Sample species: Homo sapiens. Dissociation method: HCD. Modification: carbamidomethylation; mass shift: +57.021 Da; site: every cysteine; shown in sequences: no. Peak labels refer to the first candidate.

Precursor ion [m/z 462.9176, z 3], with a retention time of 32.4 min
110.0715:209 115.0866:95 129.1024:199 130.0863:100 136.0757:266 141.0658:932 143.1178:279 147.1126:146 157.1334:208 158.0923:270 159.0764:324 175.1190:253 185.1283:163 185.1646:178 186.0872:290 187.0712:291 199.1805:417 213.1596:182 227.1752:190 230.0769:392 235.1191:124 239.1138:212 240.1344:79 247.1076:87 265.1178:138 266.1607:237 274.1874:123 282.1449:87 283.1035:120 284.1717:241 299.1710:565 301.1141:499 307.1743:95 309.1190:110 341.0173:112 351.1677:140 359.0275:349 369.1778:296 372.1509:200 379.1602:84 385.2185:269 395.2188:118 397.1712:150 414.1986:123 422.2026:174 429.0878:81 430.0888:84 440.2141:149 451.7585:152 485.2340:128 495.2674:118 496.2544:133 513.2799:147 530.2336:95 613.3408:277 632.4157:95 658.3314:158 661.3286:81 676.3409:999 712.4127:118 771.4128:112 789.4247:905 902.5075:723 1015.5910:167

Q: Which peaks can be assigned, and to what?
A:
147.1126	y1
284.1717	y2
385.2185	y3
513.2799	y4
676.3409	y5
789.4247	y6
395.2188	y6^2
902.5075	y7
451.7585	y7^2
1015.5910	y8
187.0712	b2
301.1141	b3
372.1509	b4
485.2340	b5
129.1024	y1-18
130.0863	y1-17
266.1607	y2-18
495.2674	y4-18
496.2544	y4-17
658.3314	y5-18
771.4128	y6-18
283.1035	b3-18
159.0764	a2
157.1334	internal AI-28
158.0923	internal NA-28
185.1283	internal AI
186.0872	internal NA
199.1805	internal II-28
227.1752	internal II
230.0769	internal DN
239.1138	internal TH
299.1710	internal NAI
414.1986	internal DNAI
530.2336	internal YQTH
110.0715	H immonium
136.0757	Y immonium

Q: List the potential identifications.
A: ADNAIIIYQTHK, confident

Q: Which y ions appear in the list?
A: y1, y2, y3, y4, y5, y6, y7 and y8.